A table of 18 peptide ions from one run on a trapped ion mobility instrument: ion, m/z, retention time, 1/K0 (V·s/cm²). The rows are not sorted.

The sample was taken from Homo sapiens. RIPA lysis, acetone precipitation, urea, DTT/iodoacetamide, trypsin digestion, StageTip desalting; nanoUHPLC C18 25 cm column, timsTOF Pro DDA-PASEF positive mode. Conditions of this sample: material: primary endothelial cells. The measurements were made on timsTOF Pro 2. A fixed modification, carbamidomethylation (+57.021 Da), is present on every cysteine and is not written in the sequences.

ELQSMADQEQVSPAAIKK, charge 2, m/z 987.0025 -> 1/K0 1.152, RT 21.0 min
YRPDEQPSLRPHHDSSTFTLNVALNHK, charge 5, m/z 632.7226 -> 1/K0 0.898, RT 25.4 min
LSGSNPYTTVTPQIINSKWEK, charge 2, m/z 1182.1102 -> 1/K0 1.237, RT 38.8 min
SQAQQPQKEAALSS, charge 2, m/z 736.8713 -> 1/K0 0.971, RT 9.1 min
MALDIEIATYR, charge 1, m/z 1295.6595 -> 1/K0 1.552, RT 45.2 min
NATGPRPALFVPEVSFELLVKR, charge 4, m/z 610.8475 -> 1/K0 0.882, RT 58.1 min
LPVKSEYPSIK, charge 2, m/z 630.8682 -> 1/K0 0.974, RT 18.7 min
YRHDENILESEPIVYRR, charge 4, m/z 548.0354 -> 1/K0 0.842, RT 25.0 min
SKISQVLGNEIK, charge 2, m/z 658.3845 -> 1/K0 0.954, RT 23.8 min
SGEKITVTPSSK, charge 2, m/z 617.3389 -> 1/K0 0.898, RT 9.7 min
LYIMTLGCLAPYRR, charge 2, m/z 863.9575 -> 1/K0 1.123, RT 50.0 min
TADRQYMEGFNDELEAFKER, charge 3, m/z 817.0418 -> 1/K0 1.027, RT 39.0 min
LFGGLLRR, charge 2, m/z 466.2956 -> 1/K0 0.832, RT 28.5 min
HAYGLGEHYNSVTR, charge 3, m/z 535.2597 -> 1/K0 0.842, RT 12.0 min
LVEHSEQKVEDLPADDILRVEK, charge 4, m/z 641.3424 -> 1/K0 0.916, RT 31.1 min
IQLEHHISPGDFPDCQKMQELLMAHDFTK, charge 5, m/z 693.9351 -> 1/K0 0.954, RT 48.4 min
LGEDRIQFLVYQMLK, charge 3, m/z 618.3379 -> 1/K0 0.811, RT 59.4 min
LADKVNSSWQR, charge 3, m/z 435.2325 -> 1/K0 0.746, RT 12.4 min